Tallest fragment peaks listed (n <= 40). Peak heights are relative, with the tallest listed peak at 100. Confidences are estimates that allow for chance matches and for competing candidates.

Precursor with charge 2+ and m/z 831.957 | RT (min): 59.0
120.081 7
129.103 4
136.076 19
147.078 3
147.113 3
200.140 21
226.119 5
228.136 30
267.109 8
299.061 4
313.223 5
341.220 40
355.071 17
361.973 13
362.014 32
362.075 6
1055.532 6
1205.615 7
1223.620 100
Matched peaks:
y9	1055.532
y11 +PA	1223.620
b2 +NL	228.136
b3 +L	341.220
y11-H2O	1205.615
a2	200.140
a3	313.223
imm. F	120.081
Sequences that fit:
1) NLLVPASGFQSVQFR	90%
Modifications: none; Chemical formula: C76H119N21O21; Monoisotopic mass: 1661.8889 Da; Backbone bonds with an ion: 4 of 14; Precursor neutral mass: 1661.899 Da

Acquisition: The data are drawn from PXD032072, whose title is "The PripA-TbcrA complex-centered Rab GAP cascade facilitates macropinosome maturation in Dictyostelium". Sample origin: Dictyostelium discoideum. The peptides result from digestion with trypsin. Instrument: Q Exactive; fragmentation: HCD.